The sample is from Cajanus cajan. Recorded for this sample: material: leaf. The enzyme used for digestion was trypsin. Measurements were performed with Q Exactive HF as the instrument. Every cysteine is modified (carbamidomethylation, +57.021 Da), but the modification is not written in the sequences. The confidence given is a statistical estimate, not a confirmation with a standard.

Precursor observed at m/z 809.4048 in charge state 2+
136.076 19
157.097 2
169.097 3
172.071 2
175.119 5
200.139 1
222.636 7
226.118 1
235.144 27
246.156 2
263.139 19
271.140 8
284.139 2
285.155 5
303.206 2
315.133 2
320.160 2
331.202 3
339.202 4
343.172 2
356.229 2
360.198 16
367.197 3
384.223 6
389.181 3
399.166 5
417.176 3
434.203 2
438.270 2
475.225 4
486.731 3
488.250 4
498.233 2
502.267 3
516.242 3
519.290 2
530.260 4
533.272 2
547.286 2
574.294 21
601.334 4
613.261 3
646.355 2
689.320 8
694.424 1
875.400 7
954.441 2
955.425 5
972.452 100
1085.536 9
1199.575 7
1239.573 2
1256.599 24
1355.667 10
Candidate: VYVGNLPWDVDNAR, probability 99%
Formula: C73H108N20O22 | Mass error: +0.2 ppm | Bond coverage: 12 of 13 | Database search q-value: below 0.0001 | Organism: Cajanus cajan | Residues whose order the peaks leave open: V1-Y2
Peaks accounted for:
972.45  y8
235.14  a2
1256.60  y11
574.29  y5
263.14  b2
136.08  immonium Y
360.20  y3
1355.67  y12
1085.54  y9
271.14  int. VGN
689.32  y6
875.40  y7
1199.58  y10
384.22  int. VGNL
175.12  y1
955.43  y8-NH3
399.17  int. PWD
285.16  int. GNL
475.23  y4
486.73  y8^2
516.24  b5-NH3
613.26  int. PWDVD
172.07  int. GN
434.20  int. YVGN
1239.57  y11-NH3
533.27  b5
320.16  int. YVG
646.36  b6
954.44  y8-H2O
343.17  y3-NH3
284.14  int. PW
498.23  int. PWDV
157.10  int. VG
246.16  y2